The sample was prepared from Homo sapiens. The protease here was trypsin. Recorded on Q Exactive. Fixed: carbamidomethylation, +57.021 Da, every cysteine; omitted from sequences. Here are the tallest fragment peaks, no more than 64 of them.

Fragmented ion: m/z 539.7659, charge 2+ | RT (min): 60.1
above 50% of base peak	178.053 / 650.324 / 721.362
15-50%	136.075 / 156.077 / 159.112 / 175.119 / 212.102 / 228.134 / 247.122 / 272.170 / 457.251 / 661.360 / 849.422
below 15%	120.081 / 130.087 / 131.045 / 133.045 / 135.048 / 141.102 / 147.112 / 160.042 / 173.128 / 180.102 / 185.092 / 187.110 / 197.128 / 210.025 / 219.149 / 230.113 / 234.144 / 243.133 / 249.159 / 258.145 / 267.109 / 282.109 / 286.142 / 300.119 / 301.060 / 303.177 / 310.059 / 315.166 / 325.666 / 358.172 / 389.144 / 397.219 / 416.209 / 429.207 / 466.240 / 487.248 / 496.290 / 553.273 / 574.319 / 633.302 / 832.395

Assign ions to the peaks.
- 175.119: y1+ +R
- 303.177: y2+ +Q
- 721.362: y5+ +MRM
- 849.422: y6+ +Q
- 230.113: b2+ +TQ
- 358.172: b3+ +Q
- 416.209: y3-H2O+
- 832.395: y6-NH3+
- 212.102: b2-H2O+

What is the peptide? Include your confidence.
TQQMRMQR
Certainty: 90%

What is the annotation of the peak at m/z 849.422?
Peak at m/z 849.422, assigned y6+: the last 6 residues (QMRMQR), charge 1+.

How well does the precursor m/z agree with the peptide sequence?
Error in ppm: +0.1 (calculated m/z 539.7659).

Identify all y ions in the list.
y1, y2, y5 and y6.

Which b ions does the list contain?
b2 and b3.